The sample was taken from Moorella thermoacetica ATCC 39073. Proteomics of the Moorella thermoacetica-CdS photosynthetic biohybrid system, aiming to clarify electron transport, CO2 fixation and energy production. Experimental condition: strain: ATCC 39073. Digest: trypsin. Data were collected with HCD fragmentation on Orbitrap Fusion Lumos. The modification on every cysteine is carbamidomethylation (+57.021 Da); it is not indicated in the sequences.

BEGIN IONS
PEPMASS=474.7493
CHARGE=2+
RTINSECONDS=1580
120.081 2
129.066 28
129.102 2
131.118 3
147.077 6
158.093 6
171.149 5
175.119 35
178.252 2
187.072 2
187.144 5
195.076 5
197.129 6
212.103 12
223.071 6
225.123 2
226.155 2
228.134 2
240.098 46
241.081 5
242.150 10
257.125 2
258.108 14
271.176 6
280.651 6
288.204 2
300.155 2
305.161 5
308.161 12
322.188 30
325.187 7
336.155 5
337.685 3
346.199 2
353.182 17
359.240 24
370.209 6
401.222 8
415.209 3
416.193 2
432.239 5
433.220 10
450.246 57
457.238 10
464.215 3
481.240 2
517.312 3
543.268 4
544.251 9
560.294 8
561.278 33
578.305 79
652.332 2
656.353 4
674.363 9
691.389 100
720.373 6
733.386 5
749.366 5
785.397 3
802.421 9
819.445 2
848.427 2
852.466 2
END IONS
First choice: EQLQQFR
Certainty: near certain
Mods: none | Molecular formula: C41H65N13O13 | Calculated monoisotopic mass: 947.4825 Da | Precursor error: +1.7 ppm | Explained intensity: 69% | Cleavages seen: 6 of 6 | Residues the ladder does not order: none
Fragment annotation:
immonium F 120.08
y1-NH3 158.09
y1 175.12
b2-H2O 240.10
b2-NH3 241.08
int QL 242.15
int QQ 257.13
b2 258.11
y2-NH3 305.16
y2 322.19
y5-NH3²⁺ 337.69
y5²⁺ 346.20
b3-H2O 353.18
int QLQ 370.21
y3-H2O 432.24
y3-NH3 433.22
y3 450.25
b4-H2O 481.24
y4-H2O 560.29
y4-NH3 561.28
y4 578.31
y5-NH3 674.36
y5 691.39
y6-NH3 802.42
y6 819.45